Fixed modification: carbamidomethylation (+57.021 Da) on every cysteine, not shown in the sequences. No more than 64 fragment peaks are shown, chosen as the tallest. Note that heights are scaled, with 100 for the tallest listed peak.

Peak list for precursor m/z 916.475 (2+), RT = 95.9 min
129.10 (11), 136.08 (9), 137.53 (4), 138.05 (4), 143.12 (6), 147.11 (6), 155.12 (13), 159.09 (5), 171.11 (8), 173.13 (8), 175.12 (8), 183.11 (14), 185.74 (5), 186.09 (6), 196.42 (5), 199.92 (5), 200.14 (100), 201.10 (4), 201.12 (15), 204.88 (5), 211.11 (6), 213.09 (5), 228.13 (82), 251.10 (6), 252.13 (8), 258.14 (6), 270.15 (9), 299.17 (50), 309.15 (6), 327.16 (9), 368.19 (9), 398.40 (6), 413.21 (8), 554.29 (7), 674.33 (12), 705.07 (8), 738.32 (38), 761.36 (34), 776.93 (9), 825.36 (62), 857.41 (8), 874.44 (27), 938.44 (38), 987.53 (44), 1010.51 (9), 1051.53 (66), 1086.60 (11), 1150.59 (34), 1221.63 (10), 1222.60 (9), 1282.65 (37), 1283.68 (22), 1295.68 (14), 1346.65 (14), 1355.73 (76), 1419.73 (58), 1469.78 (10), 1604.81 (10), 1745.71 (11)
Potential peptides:
- NIANPTAVLLSGCNM(+15.99)LK (prob. 99%)
Elemental formula: C77H134N22O25S2
Calculated mass: 1830.9332 Da
Backbone bonds with an ion: 10 of 16
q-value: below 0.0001
From protein: Isocitrate dehydrogenase [NAD] subunit, mitochondrial (MEDL_6289, A0A8S3Q4Y3)
Location: 320-336
Taxon: Mytilus edulis
Measured neutral mass: 1830.935 Da
Residues whose order the peaks leave open: N1-I2, P5-T6, G12-L16
Fragment ions:
m/z 129.10: y1-H2O
m/z 143.12: internal AV-CO
m/z 147.11: y1
m/z 171.11: internal AV
m/z 173.13: internal LS-CO
m/z 183.11: internal LS-H2O
m/z 186.09: internal AN
m/z 200.14: a2
m/z 201.12: internal LS
m/z 211.11: b2-NH3
m/z 228.13: b2
m/z 252.13: internal PTA-H2O
m/z 258.14: internal LSG
m/z 270.15: internal PTA
m/z 299.17: b3
m/z 413.21: b4
m/z 674.33: y6-CH4SO
m/z 738.32: y6
m/z 761.36: y7-CH4SO
m/z 825.36: y7
m/z 874.44: y8-CH4SO
m/z 938.44: y8
m/z 987.53: y9-CH4SO
m/z 1051.53: y9
m/z 1086.60: y10-CH4SO
m/z 1150.59: y10
m/z 1221.63: y11
m/z 1355.73: y13-CH4SO
m/z 1419.73: y13
m/z 1469.78: y14-CH4SO
m/z 1604.81: y15

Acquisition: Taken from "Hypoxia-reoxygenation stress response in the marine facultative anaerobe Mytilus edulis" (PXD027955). Organism(s): Mytilus edulis. The study tests how isolated mitochondria of the blue mussel respond to acute hypoxia-reoxygenation stress (10 min anoxia then 15 min reoxygenation) compared with normoxic controls. Enriched mitochondrial phosphoproteins were analysed by label-free LC-MS/MS in five biological replicates per condition. Experimental condition: material: digestive gland mitochondria; extract: phosphoprotein enrichment; treatment: normoxic control. The protease here was trypsin. The spectra were recorded on Q Exactive.